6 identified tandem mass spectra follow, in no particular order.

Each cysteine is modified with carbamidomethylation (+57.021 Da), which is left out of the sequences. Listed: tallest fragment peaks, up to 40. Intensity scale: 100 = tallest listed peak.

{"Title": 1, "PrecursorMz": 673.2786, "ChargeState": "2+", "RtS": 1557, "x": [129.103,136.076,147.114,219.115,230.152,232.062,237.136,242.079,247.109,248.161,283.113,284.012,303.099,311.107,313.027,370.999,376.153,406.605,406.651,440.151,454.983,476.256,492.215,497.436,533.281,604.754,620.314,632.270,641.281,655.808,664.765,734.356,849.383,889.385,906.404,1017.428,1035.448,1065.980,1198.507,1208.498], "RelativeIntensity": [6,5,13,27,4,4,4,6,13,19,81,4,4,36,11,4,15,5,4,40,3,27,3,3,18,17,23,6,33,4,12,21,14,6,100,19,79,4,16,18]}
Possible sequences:
  M[Oxidation]YEGDNSGPMTK [almost certain, 99%]
Chemical formula: C54H84N14O22S2 | Mass error: +7.5 ppm | Protein's organism: Homo sapiens | Measured neutral mass: 1344.543 Da | Stretches of unproven order: P9-M10
Labelled peaks:
* 129.103 = y1-H2O+
* 136.076 = Y immonium
* 147.114 = y1+
* 230.152 = y2-H2O+
* 247.109 = b2-CH4SO+
* 248.161 = y2+
* 283.113 = a2+
* 311.107 = b2+
* 376.153 = b3-CH4SO+
* 440.151 = b3+
* 476.256 = y4+
* 533.281 = y5+
* 620.314 = y6+
* 641.281 = parent-CH4SO++
* 664.765 = parent-NH3++
* 734.356 = y7+
* 849.383 = y8+
* 889.385 = y9-NH3+
* 906.404 = y9+
* 1017.428 = y10-H2O+
* 1035.448 = y10+
* 1198.507 = y11+

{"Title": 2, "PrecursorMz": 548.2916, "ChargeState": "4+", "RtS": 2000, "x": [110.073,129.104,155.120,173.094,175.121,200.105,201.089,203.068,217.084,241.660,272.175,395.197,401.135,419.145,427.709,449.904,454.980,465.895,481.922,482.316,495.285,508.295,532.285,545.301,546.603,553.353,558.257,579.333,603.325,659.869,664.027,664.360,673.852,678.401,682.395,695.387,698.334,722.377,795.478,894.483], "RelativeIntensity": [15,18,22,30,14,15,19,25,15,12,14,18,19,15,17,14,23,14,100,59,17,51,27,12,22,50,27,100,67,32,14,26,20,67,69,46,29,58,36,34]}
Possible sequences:
  [Carbamyl]-SQGLPFKAISEGHLEAPLPR [highly likely, 90%]
Chemical formula: C98H156N28O29 | Mass error: -10.0 ppm | Protein's organism: Homo sapiens | Measured neutral mass: 2189.137 Da | Stretches of unproven order: S1-K7, S10-E11, G12-H13, P17-L18
Labelled peaks:
* 110.073 = H immonium
* 175.121 = y1+
* 241.660 = y4++
* 272.175 = y2+
* 482.316 = y4+
* 495.285 = y9++
* 553.353 = y5+
* 603.325 = y11++
* 659.869 = y12++
* 682.395 = y6+
* 695.387 = y13++
* 795.478 = y7+

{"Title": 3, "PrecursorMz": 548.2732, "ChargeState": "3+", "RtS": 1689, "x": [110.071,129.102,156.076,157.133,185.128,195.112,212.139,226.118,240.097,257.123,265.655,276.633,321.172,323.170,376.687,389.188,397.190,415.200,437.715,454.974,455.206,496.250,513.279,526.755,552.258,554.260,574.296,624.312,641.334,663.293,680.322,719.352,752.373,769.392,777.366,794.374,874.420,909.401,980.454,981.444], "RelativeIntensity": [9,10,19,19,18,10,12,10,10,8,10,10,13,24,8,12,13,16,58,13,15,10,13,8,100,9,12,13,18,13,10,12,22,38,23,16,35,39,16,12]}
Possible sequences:
  KQQQQQPPQPPMAH [almost certain, 99%]
Chemical formula: C70H111N23O21S | Mass error: -4.1 ppm | Protein's organism: Homo sapiens | Measured neutral mass: 1641.798 Da | Stretches of unproven order: K1-Q4, P11-A13
Labelled peaks:
* 110.071 = H immonium
* 156.076 = y1+
* 195.112 = int. PP
* 226.118 = int. QP
* 257.123 = int. QQ
* 276.633 = y5++
* 321.172 = b5++
* 323.170 = int. QPP
* 376.687 = b6-NH3++
* 389.188 = y7++
* 397.190 = int. PPMA
* 437.715 = y8++
* 455.206 = y4+
* 496.250 = b4-NH3+
* 513.279 = b4+
* 552.258 = y5+
* 624.312 = b5-NH3+
* 641.334 = b5+
* 663.293 = y6-NH3+
* 680.322 = y6+
* 752.373 = b6-NH3+
* 769.392 = b6+
* 777.366 = y7+
* 874.420 = y8+

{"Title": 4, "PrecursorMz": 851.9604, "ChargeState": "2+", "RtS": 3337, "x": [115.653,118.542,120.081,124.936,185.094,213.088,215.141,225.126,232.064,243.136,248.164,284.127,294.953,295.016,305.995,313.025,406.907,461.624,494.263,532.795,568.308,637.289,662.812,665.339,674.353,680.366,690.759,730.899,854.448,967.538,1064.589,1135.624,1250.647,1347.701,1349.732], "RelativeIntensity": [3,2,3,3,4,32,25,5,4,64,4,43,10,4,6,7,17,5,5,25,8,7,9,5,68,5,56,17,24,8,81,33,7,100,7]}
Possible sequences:
  ELIPDAPLSSAAYSIR [almost certain, 99%]
Chemical formula: C76H123N19O25 | Mass error: +7.3 ppm | Protein's organism: Homo sapiens | Measured neutral mass: 1701.906 Da | Stretches of unproven order: E1-L2, A11-R16
Labelled peaks:
* 185.094 = int. PD-CO
* 213.088 = int. PD
* 215.141 = a2+
* 225.126 = b2-H2O+
* 243.136 = b2+
* 284.127 = int. PDA
* 494.263 = int. PDAPL
* 532.795 = y10++
* 568.308 = b5+
* 665.339 = y13-H2O++
* 674.353 = y13++
* 680.366 = y6+
* 730.899 = y14++
* 854.448 = y8+
* 967.538 = y9+
* 1064.589 = y10+
* 1135.624 = y11+
* 1250.647 = y12+
* 1347.701 = y13+

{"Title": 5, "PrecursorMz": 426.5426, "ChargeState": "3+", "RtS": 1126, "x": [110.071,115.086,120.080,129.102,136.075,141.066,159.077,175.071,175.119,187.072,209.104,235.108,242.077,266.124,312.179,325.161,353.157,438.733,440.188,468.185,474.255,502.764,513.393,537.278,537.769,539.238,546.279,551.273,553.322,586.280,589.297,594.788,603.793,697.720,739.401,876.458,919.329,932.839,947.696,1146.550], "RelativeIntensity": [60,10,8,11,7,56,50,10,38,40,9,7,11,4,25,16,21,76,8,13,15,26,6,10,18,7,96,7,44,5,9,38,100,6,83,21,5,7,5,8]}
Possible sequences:
  ADSGAHWQLHR [almost certain, 99%]
Chemical formula: C55H80N20O16 | Mass error: -0.1 ppm | Protein's organism: Homo sapiens | Measured neutral mass: 1276.606 Da | Stretches of unproven order: Q8-L9
Labelled peaks:
* 110.071 = H immonium
* 159.077 = a2+
* 175.119 = y1+
* 187.072 = b2+
* 209.104 = int. AH
* 266.124 = int. GAH
* 312.179 = y2+
* 353.157 = int. SGAH
* 438.733 = y6++
* 474.255 = y7++
* 502.764 = y8++
* 537.278 = y9-H2O++
* 537.769 = y9-NH3++
* 546.279 = y9++
* 553.322 = y4+
* 594.788 = y10-H2O++
* 603.793 = y10++
* 739.401 = y5+
* 876.458 = y6+

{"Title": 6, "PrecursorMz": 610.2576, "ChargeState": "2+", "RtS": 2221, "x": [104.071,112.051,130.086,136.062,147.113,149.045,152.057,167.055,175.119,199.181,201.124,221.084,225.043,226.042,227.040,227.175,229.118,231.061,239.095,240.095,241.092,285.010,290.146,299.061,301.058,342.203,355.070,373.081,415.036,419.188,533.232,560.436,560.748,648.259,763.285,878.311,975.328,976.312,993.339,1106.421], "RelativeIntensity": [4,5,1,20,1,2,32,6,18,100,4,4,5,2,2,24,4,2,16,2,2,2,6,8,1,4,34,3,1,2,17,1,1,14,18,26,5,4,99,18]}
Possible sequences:
  LLDDDDNEDR [almost certain, 99%]
Chemical formula: C47H74N14O24 | Mass error: +0.5 ppm | Protein's organism: Homo sapiens | Measured neutral mass: 1218.501 Da | Stretches of unproven order: none
Labelled peaks:
* 175.119 = y1+
* 199.181 = a2+
* 201.124 = int. LD-CO
* 227.175 = b2+
* 229.118 = int. LD
* 231.061 = int. DD
* 290.146 = y2+
* 342.203 = b3+
* 419.188 = y3+
* 533.232 = y4+
* 648.259 = y5+
* 763.285 = y6+
* 878.311 = y7+
* 975.328 = y8-H2O+
* 976.312 = y8-NH3+
* 993.339 = y8+
* 1106.421 = y9+

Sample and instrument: The biological source of the sample is Homo sapiens. The spectra were recorded with HCD fragmentation.